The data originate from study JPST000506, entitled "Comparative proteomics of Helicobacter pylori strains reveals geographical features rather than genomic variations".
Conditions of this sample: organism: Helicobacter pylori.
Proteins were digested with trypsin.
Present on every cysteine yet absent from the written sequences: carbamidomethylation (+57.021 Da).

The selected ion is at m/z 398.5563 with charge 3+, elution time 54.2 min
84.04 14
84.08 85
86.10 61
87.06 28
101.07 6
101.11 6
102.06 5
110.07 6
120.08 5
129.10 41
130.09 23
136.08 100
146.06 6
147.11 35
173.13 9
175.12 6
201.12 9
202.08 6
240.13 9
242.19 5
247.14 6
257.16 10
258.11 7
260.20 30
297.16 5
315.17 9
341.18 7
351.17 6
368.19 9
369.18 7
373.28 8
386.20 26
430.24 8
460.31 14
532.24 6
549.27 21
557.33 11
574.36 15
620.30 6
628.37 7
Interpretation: KQEYANSLLK
Estimated probability: 99%
Elemental formula: C53H88N14O17
Mass error: +1.6 ppm
Matched intensity: 93%
Cleavages seen: 8 of 9
Neutral mass: 1192.647 Da
Marked peaks:
147.11,y1
260.20,y2
373.28,y3
460.31,y4
574.36,y5
257.16,b2
386.20,b3
549.27,b4
620.30,b5
129.10,y1-H2O
130.09,y1-NH3
242.19,y2-H2O
557.33,y5-NH3
628.37,y6-NH3
240.13,b2-NH3
120.08,b2-H2O^2
368.19,b3-H2O
369.18,b3-NH3
532.24,b4-NH3
101.11,a1
173.13,int(SL-CO)
201.12,int(SL)
202.08,int(NS)
258.11,int(QE)
297.16,int(NSL-H2O)
315.17,int(NSL)
84.04,imm E-H2O
84.08,imm K-NH3
86.10,imm L/I
87.06,imm N
101.07,imm Q
102.06,imm E
136.08,imm Y